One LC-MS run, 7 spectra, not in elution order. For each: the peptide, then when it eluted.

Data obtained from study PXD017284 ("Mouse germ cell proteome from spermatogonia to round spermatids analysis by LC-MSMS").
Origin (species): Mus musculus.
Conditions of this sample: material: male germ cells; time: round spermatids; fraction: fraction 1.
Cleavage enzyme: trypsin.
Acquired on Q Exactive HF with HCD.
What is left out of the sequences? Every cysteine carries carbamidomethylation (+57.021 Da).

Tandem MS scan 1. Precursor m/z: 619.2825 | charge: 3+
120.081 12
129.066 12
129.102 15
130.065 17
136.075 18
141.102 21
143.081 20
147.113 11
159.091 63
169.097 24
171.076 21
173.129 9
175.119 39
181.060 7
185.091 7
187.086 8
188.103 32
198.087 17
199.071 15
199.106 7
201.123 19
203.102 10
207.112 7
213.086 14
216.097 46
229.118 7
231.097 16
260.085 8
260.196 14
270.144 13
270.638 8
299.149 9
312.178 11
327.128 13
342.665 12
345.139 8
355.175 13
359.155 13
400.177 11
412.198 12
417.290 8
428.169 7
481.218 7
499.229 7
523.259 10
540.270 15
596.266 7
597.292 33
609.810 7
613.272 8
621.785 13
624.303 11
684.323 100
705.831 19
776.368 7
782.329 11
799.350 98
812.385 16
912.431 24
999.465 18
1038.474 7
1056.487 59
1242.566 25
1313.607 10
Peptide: NTETPAWGSLN[Deamidated]SGPMHR [0.99]
Peaks accounted for: 684.32 [y6] | 799.35 [y7] | 159.09 [imm. W] | 1056.49 [y10] | 216.10 [b2] | 175.12 [y1] | 597.29 [y5] | 188.10 [a2] | 1242.57 [y11] | 169.10 [PA internal] | 912.43 [y8] | 141.10 [PA-CO internal] | 201.12 [SL internal] | 705.83 [y13^2] | 999.47 [y9] | 198.09 [b2-H2O] | 231.10 [TE internal] | 199.07 [b2-NH3] | 540.27 [y4] | 213.09 [TE-H2O internal] | 621.79 [y11^2] | 355.18 [PAW internal] | 270.14 [TPA internal] | 327.13 [b3-H2O] | 342.67 [y6^2] | 412.20 [PAWG internal] | 312.18 [y2] | 400.18 [y7^2] | 782.33 [y7-NH3] | 1313.61 [y12] | 203.10 [TE-CO internal] | 173.13 [SL-CO internal] | 299.15 [y5^2] | 270.64 [y4^2] | 260.09 [N[Deamidated]SG internal] | 345.14 [b3] | 229.12 [LN[Deamidated] internal] | 199.11 [TP internal] | 1038.47 [y10-H2O] | 596.27 [b6-H2O] | 499.23 [PAWGS internal]
Eluted at 49.5 min

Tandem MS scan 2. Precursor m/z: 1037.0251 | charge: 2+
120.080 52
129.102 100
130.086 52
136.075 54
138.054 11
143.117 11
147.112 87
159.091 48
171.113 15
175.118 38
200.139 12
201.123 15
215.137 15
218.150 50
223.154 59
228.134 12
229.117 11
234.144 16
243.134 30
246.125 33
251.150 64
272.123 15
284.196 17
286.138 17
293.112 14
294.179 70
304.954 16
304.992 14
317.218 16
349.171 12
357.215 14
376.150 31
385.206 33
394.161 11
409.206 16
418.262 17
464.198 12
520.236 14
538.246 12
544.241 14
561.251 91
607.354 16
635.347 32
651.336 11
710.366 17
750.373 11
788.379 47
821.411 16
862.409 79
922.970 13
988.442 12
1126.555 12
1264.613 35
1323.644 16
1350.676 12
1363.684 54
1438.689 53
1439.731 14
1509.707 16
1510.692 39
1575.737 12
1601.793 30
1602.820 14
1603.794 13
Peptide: LDGVLHN[Deamidated]ASQDLVYETVAK [0.99]
Peaks accounted for: 129.10 [y1-H2O] | 147.11 [y1] | 136.08 [imm. Y] | 1363.68 [b13] | 1438.69 [y13] | 130.09 [y1-NH3] | 218.15 [y2] | 788.38 [y14^2] | 1264.61 [b12] | 385.21 [b4] | 635.35 [b6] | 376.15 [YET-H2O internal] | 286.14 [b3] | 418.26 [y4] | 710.37 [y6] | 821.41 [b8] | 1509.71 [b14-NH3] | 607.35 [a6] | 317.22 [y3] | 201.12 [a2] | 272.12 [DGV internal] | 922.97 [y17^2] | 200.14 [y2-H2O] | 1575.74 [y14] | 394.16 [YET internal] | 750.37 [b7] | 229.12 [b2]
Eluted at 66.0 min

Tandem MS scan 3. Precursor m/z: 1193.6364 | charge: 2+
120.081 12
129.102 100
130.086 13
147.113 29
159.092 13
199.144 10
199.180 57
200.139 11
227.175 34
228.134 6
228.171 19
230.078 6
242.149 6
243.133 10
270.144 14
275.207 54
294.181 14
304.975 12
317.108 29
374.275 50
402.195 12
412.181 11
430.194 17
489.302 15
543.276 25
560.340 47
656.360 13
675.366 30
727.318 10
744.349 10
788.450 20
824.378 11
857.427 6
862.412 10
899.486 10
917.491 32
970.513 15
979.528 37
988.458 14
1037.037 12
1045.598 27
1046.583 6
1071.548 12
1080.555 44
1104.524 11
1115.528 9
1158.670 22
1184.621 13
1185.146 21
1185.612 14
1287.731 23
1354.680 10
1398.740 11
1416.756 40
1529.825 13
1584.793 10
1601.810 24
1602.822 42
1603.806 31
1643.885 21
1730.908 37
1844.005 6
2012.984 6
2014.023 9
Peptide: IISN[Deamidated]NLSNIEELKEIDADVKK [0.85]; else IISNN[Deamidated]LSNIEELKEIDADVKK [0.10]
These differ only in where the modification sits.
Peaks accounted for (best match): 129.10 [y1-H2O] | 199.18 [a2] | 275.21 [y2] | 374.28 [y3] | 560.34 [y5] | 1080.56 [y19^2] | 1416.76 [y12] | 1730.91 [y15] | 979.53 [y17^2] | 227.18 [b2] | 917.49 [y8] | 675.37 [y6] | 317.11 [SN[Deamidated]N internal] | 147.11 [y1] | 543.28 [b5] | 1158.67 [y10] | 1643.89 [y14] | 788.45 [y7] | 228.17 [VK internal] | 430.19 [ISN[Deamidated]N internal] | 970.51 [b9] | 489.30 [y4] | 130.09 [y1-NH3] | 1184.62 [precursor-H2O^2] | 656.36 [b6] | 1037.04 [y18^2] | 1071.55 [y19-H2O^2] | 1398.74 [y12-H2O] | 200.14 [NL-CO internal] | 243.13 [IE internal] | 899.49 [y8-H2O] | 228.13 [NL internal] | 2012.98 [b18] | 230.08 [N[Deamidated]N internal] | 857.43 [b8] | 1844.01 [y16]
Eluted at 66.3 min

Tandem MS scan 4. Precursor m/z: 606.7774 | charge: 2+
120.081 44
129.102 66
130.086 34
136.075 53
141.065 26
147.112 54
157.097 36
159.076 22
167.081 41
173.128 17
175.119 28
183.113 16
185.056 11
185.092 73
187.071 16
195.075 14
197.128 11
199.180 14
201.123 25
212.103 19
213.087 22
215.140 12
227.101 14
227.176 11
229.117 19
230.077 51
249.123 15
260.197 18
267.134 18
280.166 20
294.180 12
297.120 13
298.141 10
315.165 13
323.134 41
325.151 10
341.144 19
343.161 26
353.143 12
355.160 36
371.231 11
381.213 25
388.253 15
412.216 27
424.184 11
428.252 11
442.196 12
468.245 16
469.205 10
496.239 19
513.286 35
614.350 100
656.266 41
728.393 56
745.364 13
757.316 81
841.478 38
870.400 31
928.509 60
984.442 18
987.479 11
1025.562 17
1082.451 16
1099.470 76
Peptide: IN[Deamidated]NITCDSFK [0.99]
Peaks accounted for: 757.32 [y6] | 1099.47 [y9] | 129.10 [y1-H2O] | 147.11 [y1] | 120.08 [imm. F] | 656.27 [y5] | 130.09 [y1-NH3] | 870.40 [y7] | 343.16 [b3] | 201.12 [a2] | 381.21 [y3] | 496.24 [y4] | 229.12 [b2] | 984.44 [y8] | 1082.45 [y9-NH3] | 315.17 [a3] | 294.18 [y2] | 325.15 [b3-H2O]
Eluted at 39.9 min

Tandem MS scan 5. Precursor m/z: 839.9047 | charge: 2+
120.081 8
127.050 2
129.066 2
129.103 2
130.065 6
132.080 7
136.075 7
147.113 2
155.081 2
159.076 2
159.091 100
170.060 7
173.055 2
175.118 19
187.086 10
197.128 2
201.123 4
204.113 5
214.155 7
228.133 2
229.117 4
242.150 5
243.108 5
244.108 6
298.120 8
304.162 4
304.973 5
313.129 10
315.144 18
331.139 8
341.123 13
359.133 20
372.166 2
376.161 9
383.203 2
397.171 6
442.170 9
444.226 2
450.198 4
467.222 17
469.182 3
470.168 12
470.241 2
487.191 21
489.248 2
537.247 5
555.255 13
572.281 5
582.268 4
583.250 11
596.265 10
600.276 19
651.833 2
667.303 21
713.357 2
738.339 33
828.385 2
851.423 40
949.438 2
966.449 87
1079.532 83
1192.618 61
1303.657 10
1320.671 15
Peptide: N[Deamidated]GWQLIDLAAEYER [0.98]
Peaks accounted for: 159.09 [imm. W] | 966.45 [y8] | 1079.53 [y9] | 1192.62 [y10] | 851.42 [y7] | 738.34 [y6] | 487.19 [b4] | 667.30 [y5] | 359.13 [b3] | 175.12 [y1] | 600.28 [b5] | 315.14 [WQ internal] | 467.22 [y3] | 1320.67 [y11] | 341.12 [b3-H2O] | 470.17 [b4-NH3] | 583.25 [b5-NH3] | 596.27 [y4] | 1303.66 [y11-NH3] | 331.14 [a3] | 214.16 [QL-CO internal] | 136.08 [imm. Y] | 244.11 [GW internal] | 572.28 [a5] | 242.15 [QL internal] | 582.27 [b5-H2O] | 450.20 [y3-NH3] | 304.16 [y2] | 229.12 [ID internal] | 201.12 [ID-CO internal] | 469.18 [b4-H2O] | 372.17 [GWQ internal] | 651.83 [y11-H2O^2] | 173.06 [b2] | 828.39 [b7] | 713.36 [b6]
Eluted at 84.5 min

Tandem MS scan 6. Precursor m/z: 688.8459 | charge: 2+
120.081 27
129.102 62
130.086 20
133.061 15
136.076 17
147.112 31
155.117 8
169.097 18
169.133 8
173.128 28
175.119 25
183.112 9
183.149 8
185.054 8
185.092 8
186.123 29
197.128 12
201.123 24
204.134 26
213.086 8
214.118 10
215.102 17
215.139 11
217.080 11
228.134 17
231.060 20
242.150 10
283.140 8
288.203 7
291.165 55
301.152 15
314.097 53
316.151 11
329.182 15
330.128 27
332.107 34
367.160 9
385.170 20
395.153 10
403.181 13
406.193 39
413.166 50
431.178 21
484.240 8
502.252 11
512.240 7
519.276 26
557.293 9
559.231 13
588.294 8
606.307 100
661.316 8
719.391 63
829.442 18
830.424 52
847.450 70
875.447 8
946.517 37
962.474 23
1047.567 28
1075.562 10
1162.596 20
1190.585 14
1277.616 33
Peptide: VN[Deamidated]DTVQISLDSGK [0.99]
Peaks accounted for: 606.31 [y6] | 847.45 [y8] | 719.39 [y7] | 129.10 [y1-H2O] | 291.17 [y3] | 314.10 [N[Deamidated]DT-H2O internal] | 830.42 [y8-NH3] | 413.17 [b4-H2O] | 406.19 [y4] | 946.52 [y9] | 332.11 [N[Deamidated]DT internal] | 1277.62 [y12] | 147.11 [y1] | 186.12 [y2-H2O] | 1047.57 [y10] | 173.13 [TV-CO internal] | 330.13 [b3] | 519.28 [y5] | 204.13 [y2] | 201.12 [TV internal] | 431.18 [b4] | 130.09 [y1-NH3] | 231.06 [N[Deamidated]D internal] | 1162.60 [y11] | 829.44 [y8-H2O] | 215.10 [b2] | 228.13 [VQ internal] | 329.18 [TVQ internal] | 403.18 [a4] | 316.15 [DTV internal] | 217.08 [DT internal] | 502.25 [y5-NH3] | 242.15 [QI internal] | 183.11 [TV-H2O internal] | 588.29 [y6-H2O]
Eluted at 45.2 min

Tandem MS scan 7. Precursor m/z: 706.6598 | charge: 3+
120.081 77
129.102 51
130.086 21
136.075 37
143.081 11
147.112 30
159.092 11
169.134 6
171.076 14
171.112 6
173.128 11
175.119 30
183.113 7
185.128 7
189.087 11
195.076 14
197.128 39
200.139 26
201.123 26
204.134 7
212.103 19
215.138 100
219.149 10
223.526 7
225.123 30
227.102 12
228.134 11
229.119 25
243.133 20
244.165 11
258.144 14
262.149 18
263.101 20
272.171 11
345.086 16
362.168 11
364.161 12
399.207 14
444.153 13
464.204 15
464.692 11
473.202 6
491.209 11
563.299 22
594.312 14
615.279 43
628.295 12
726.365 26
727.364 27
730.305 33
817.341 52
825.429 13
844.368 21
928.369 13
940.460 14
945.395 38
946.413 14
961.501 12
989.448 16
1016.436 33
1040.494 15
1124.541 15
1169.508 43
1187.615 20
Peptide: NPSTVEVFDLAQSN[Deamidated]SEHSR [0.99]
Peaks accounted for: 120.08 [imm. F] | 817.34 [y7] | 615.28 [y5] | 945.40 [y8] | 1016.44 [y9] | 730.31 [y6] | 175.12 [y1] | 727.36 [b7] | 212.10 [b2] | 262.15 [y2] | 989.45 [b9] | 464.20 [y8-H2O^2] | 195.08 [b2-NH3] | 399.21 [y3] | 928.37 [y8-NH3] | 628.30 [b6] | 362.17 [VFD internal] | 464.69 [y8-NH3^2] | 491.21 [EVFD internal] | 473.20 [y8^2]
Eluted at 56.0 min